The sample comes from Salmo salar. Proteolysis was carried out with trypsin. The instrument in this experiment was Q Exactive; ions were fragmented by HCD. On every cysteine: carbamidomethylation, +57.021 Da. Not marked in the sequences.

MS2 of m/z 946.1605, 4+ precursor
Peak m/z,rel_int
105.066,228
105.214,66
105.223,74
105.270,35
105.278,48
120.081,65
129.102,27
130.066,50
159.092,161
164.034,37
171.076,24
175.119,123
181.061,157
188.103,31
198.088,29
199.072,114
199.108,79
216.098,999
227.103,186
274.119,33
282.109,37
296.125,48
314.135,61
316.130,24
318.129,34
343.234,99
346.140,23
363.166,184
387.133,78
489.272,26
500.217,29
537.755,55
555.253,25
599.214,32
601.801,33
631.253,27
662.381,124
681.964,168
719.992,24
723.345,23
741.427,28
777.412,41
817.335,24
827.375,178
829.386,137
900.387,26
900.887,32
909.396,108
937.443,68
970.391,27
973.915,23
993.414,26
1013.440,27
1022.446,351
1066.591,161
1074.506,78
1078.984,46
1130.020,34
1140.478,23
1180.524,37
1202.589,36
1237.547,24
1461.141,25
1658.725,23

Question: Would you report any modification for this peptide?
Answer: No, nothing to report.

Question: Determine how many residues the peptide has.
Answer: Residue count: 31.

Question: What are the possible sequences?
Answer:
- SQFPESWMWEDTTLPECPDQDKHCDSTSVIR (confidence 99%)

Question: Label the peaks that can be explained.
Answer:
m/z 175.119: y1 +R
m/z 662.381: y6
m/z 777.412: y7 +D
m/z 937.443: y8 +C
m/z 1074.506: y9 +H
m/z 537.755: y9++
m/z 1202.589: y10 +K
m/z 601.801: y10++
m/z 723.345: y12++ +QD
m/z 829.386: y14++ +PD
m/z 909.396: y15++ +C
m/z 973.915: y16++ +E
m/z 1022.446: y17++ +P
m/z 681.964: y17+++
m/z 1078.984: y18++ +L
m/z 1237.547: y21++ +DTT
m/z 1140.478: y28+++
m/z 216.098: b2 +SQ
m/z 363.166: b3 +F
m/z 993.414: b8
m/z 900.387: y15-H2O++
m/z 900.887: y15-NH3++
m/z 1013.440: y17-H2O++
m/z 198.088: b2-H2O
m/z 199.072: b2-NH3
m/z 346.140: b3-NH3
m/z 188.103: a2
m/z 199.108: PE-CO internal
m/z 227.103: PE internal
m/z 274.119: SW internal
m/z 296.125: PES-H2O internal
m/z 314.135: PES internal
m/z 316.130: WE internal
m/z 318.129: WM internal
m/z 387.133: PEC internal
m/z 500.217: PESW internal
m/z 599.214: PECPD internal
m/z 631.253: PESWM internal
m/z 817.335: PESWMW internal
m/z 120.081: immonium F
m/z 159.092: immonium W

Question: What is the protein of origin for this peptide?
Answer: Complement C3 (LOC106595495, A0A1S3QRL5), residues 766 to 796; number of other genes with the same peptide: 2.

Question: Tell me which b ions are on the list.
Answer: b2, b3 and b8.

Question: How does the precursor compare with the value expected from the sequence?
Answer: We calculate m/z 946.1605, so the error is 0.0 ppm.